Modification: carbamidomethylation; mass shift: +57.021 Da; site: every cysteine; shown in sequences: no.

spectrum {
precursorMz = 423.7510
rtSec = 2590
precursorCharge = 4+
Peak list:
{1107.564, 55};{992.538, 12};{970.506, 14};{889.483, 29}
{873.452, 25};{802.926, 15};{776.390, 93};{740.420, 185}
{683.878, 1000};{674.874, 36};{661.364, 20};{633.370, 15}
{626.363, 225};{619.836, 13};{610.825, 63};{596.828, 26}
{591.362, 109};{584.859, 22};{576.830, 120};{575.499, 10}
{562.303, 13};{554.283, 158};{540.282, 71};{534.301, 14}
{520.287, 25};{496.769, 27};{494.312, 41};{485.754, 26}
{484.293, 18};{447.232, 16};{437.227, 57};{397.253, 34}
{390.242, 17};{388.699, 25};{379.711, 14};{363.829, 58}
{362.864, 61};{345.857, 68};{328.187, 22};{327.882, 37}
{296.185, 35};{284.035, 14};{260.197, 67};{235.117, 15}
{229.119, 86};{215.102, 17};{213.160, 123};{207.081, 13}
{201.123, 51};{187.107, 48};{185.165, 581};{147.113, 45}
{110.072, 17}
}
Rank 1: LVIDVIRYEPPHIK
ID confidence: 0.99
Runners-up: none
Calculated monoisotopic mass: 1690.9770 Da
Matched intensity: 72%
Backbone bonds with an ion: 10 of 13
Species: Homo sapiens
Observed mass: 1690.975 Da
What each peak is:
| m/z | ion |
|---|---|
| 683.878 | y11++ |
| 185.165 | a2 |
| 626.363 | y10++ |
| 740.420 | y12++ |
| 213.160 | b2 |
| 576.830 | y9++ |
| 591.362 | y5 |
| 229.119 | ID internal |
| 260.197 | y2 |
| 201.123 | ID-CO internal |
| 187.107 | DV-CO internal |
| 147.113 | y1 |
| 494.312 | y4 |
| 674.874 | y11-H2O++ |
| 296.185 | y5++ |
| 397.253 | y3 |
| 520.287 | y8++ |
| 328.187 | VID internal |
| 110.072 | imm(H) |
| 215.102 | DV internal |
| 235.117 | PH internal |
| 562.303 | IRYE internal |

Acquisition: Sampled organism(s): Homo sapiens. Proteolytic enzyme: trypsin. Acquired with HCD fragmentation.